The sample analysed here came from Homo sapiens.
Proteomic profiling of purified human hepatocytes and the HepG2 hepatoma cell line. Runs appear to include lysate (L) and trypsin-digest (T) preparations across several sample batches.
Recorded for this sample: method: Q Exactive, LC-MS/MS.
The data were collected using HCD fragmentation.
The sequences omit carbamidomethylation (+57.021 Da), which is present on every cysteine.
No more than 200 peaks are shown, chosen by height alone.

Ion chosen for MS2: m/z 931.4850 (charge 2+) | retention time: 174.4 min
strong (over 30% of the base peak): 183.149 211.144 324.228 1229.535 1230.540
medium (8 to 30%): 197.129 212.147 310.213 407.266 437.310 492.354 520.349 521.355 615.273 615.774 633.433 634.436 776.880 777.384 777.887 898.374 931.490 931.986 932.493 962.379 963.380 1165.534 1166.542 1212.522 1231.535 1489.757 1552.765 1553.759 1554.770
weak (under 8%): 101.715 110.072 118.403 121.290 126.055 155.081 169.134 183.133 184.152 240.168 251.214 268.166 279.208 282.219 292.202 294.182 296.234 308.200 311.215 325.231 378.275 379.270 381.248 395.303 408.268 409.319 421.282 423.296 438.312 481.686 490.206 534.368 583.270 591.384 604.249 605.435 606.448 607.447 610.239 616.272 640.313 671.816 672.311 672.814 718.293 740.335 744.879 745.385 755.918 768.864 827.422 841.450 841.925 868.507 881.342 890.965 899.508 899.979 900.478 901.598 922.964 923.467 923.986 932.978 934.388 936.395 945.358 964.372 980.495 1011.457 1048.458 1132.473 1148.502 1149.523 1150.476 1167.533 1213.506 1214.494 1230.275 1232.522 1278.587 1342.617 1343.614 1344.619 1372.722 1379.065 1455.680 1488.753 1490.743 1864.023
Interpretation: IPVPILPGLPM[Oxidation]NNHGNY
Confidence: confident
Modified residues: oxidation on M11 | Calculated monoisotopic mass: 1860.9556 Da | Mass error: -0.1 ppm | Explained intensity: 86% | Bonds covered: 10 of 16 | Species: Homo sapiens | Order not shown by the fragments: I1-P2, G8-L9, P10-M11, H14-Y17
What each peak is: 110.072 imm H | 155.081 internal PG | 169.134 internal PV-CO | 183.149 a(2) | 184.152 a(2) M+1 | 197.129 internal PV | 211.144 b(2) | 212.147 b(2) M+1 | 268.166 internal LPG | 282.219 a(3) | 292.202 b(3)-H2O | 294.182 internal PVP | 310.213 b(3) | 311.215 b(3) M+1 | 324.228 internal PIL | 325.231 internal PIL M+1 | 379.270 a(4) | 381.248 internal ILPG | 407.266 b(4) | 408.268 b(4) M+1 | 421.282 internal PILP | 423.296 internal VPIL | 481.686 y(8) 2+ | 490.206 y(4) | 492.354 a(5) | 520.349 b(5) | 521.355 b(5) M+1 | 583.270 y(11)-CH4SO 2+ | 591.384 internal PILPGL | 604.249 y(5) | 605.435 a(6) | 610.239 internal PM[Oxidation]NNH | 615.273 y(11) 2+ | 615.774 y(11) 2+ M+1 | 616.272 y(11) 2+ M+2 | 633.433 b(6) | 634.436 b(6) M+1 | 671.816 y(12) 2+ | 718.293 y(6) | 744.879 y(14)-CH4SO 2+ | 745.385 y(14)-CH4SO 2+ M+1 | 776.880 y(14) 2+ | 777.384 y(14) 2+ M+1 | 777.887 y(14) 2+ M+2 | 898.374 y(8)-CH4SO | 922.964 prec-NH3 2+ | 931.490 prec 2+ | 931.986 prec 2+ M+1 | 932.493 prec 2+ M+2 | 945.358 y(8)-NH3 | 962.379 y(8) | 963.380 y(8) M+1 | 1132.473 y(10) | 1165.534 y(11)-CH4SO | 1166.542 y(11)-CH4SO M+1 | 1212.522 y(11)-NH3 | 1229.535 y(11) | 1230.540 y(11) M+1 | 1231.535 y(11) M+2 | 1342.617 y(12) | 1343.614 y(12) M+1 | 1344.619 y(12) M+2 | 1488.753 y(14)-CH4SO | 1489.757 y(14)-CH4SO M+1 | 1552.765 y(14) | 1553.759 y(14) M+1 | 1554.770 y(14) M+2